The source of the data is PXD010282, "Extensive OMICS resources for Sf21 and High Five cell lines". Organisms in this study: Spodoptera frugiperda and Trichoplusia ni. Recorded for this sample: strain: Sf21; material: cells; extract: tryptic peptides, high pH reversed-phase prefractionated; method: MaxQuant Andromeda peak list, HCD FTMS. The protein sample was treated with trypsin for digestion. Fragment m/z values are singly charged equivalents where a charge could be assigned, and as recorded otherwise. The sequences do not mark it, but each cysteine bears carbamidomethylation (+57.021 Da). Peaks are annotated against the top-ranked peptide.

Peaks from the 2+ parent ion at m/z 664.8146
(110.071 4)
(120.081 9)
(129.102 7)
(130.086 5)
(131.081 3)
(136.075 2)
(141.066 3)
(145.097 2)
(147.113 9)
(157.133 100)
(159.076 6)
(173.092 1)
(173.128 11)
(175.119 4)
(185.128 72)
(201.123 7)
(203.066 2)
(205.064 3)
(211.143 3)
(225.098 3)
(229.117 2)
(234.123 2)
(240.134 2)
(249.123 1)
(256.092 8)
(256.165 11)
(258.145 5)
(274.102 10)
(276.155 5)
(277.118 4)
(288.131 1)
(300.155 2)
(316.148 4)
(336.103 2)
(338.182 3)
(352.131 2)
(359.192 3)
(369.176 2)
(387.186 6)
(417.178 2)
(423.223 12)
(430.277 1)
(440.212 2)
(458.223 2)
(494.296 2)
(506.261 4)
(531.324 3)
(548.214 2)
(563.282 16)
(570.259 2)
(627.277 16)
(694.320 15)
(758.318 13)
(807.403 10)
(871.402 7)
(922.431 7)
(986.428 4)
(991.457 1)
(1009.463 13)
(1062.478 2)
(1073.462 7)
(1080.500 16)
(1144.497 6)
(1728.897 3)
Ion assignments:
ion	m/z
imm F	120.081
y1-H2O	129.102
y1-NH3	130.086
internal AS-CO	131.081
internal AS-H2O	141.066
y1	147.113
a2	157.133
internal AS	159.076
b2	185.128
internal DL-CO	201.123
internal SD	203.066
internal GM(+15.99)	205.064
internal DL	229.117
internal FE-CO	249.123
internal ASD-H2O	256.092
b3	256.165
y2-H2O	258.145
internal ASD	274.102
y2	276.155
internal FE	277.118
internal SDL	316.148
internal MGM(+15.99)	336.103
internal GM(+15.99)F	352.131
internal LASD	387.186
internal DLMG	417.178
y3	423.223
b5-H2O	440.212
b5	458.223
y4-CH4SO	506.261
y5-CH4SO	563.282
y4	570.259
y5	627.277
y6-CH4SO	694.320
y6	758.318
y7-CH4SO	807.403
y7	871.402
y8-CH4SO	922.431
y8	986.428
y9-CH4SO	1009.463
y9	1073.462
y10-CH4SO	1080.500
y10	1144.497
Leading candidate: ALASDLMGM(+15.99)FEK - 99%
PTMs: oxidation on M9
Precursor mass error: -0.4 ppm
Explained intensity: 88%
Bonds covered: 10 of 11
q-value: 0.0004
Observed mass: 1327.615 Da